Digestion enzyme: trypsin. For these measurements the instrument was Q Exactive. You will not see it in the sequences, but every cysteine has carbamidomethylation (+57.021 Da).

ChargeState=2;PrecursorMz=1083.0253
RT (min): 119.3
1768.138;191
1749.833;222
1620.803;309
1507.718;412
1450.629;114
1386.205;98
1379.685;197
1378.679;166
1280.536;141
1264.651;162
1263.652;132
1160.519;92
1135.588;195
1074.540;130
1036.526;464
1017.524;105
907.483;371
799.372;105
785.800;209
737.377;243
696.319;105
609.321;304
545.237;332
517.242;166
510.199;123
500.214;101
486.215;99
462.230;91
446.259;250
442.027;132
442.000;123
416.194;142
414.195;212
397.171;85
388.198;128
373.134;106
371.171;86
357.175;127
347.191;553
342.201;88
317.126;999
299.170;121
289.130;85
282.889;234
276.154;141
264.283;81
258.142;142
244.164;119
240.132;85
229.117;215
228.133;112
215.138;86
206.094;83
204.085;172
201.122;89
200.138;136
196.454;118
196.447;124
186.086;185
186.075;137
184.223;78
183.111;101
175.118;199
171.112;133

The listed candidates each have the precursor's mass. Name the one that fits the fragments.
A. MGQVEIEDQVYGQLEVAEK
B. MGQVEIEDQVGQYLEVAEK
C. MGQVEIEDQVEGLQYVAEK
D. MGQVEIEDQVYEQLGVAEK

C (MGQVEIEDQVEGLQYVAEK). Matches (b and y ions) = 14 for A, 14 for B, 16 for C and 14 for D.

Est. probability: 99%
Fragment ions:
internal GL: 171.112
internal GQ: 186.086
internal QV-28: 200.138
internal VE-28: 201.122
internal QV: 228.133
internal VE: 229.117
y2-18: 258.142
y2: 276.154
a3: 289.130
internal GLQ: 299.170
b3: 317.126
internal VEI: 342.201
y3: 347.191
internal QVE: 357.175
internal EDQ: 373.134
a4: 388.198
internal GQVE: 414.195
b4: 416.194
y4: 446.259
internal GLQY: 462.230
internal IEDQ: 486.215
a5: 517.242
b5: 545.237
y5: 609.321
y6: 737.377
y8: 907.483
y9: 1036.526
y10: 1135.588
y11: 1263.652
y11 M+1: 1264.651
y12: 1378.679
y12 M+1: 1379.685
y13: 1507.718
y14: 1620.803
y15: 1749.833